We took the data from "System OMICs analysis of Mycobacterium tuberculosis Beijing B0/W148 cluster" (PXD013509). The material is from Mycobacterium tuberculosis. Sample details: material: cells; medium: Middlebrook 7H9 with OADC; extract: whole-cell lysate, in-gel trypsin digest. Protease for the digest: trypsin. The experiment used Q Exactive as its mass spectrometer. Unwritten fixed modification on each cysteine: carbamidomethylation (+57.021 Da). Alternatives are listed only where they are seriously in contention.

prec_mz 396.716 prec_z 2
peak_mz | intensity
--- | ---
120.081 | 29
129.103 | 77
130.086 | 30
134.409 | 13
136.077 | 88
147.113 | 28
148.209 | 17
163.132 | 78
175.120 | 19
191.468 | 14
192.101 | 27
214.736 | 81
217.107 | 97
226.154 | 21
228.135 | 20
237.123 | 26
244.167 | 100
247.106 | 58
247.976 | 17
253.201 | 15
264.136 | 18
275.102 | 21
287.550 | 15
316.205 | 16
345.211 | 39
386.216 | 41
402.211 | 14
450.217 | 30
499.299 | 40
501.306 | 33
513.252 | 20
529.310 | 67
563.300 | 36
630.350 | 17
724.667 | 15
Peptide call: QYGVTPK
Confidence: 99%
Runners-up: nothing close
Modified residues: none | Chemical formula: C36H57N9O11 | Bonds covered: 4 of 6 | Neutral mass: 791.417 Da | Order taken from the database: Q1-Y2, G3-V4
Fragment annotation:
* 129.10 = y1-H2O
* 130.09 = y1-NH3
* 136.08 = Y immonium
* 147.11 = y1
* 226.15 = y2-H2O
* 244.17 = y2
* 264.14 = a2
* 275.10 = b2-NH3
* 345.21 = y3
* 501.31 = y5